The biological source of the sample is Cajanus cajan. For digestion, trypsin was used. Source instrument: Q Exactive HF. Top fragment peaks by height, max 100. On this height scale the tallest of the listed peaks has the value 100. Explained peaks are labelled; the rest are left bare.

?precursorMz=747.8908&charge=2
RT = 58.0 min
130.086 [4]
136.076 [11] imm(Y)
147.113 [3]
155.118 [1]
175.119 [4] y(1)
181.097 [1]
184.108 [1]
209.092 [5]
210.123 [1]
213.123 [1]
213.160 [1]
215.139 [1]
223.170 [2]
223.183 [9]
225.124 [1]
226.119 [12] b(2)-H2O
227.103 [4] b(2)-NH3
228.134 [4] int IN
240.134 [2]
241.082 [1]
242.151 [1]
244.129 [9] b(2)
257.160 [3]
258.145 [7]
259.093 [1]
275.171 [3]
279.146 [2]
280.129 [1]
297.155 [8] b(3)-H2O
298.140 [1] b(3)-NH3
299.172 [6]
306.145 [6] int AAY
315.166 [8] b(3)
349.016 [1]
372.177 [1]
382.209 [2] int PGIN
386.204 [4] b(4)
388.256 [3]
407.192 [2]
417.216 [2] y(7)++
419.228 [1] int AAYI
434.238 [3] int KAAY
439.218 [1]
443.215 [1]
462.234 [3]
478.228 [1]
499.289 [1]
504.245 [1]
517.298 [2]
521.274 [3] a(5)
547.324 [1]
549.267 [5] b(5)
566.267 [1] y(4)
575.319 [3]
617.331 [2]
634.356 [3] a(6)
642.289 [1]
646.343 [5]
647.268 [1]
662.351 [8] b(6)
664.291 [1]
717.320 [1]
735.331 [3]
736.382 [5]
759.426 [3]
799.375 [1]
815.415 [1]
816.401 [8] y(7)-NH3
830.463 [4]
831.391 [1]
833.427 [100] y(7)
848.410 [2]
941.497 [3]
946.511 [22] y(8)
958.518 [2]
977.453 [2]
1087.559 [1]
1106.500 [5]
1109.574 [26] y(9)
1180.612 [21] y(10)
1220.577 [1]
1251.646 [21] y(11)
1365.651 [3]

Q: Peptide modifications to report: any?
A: Nope.

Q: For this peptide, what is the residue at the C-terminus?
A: Arginine, written R.

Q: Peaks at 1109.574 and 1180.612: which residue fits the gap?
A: The match is alanine (A): gap 71.038, residue mass 71.037.

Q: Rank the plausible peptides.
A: DKAAYIPGINYNR 0.99

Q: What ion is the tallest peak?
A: At m/z 833.427 the ion is y(7), which denotes the last 7 residues (PGINYNR), charge 1+.

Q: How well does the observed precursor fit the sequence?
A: Taking 747.8886 as the calculated m/z, the error equals +2.9 ppm.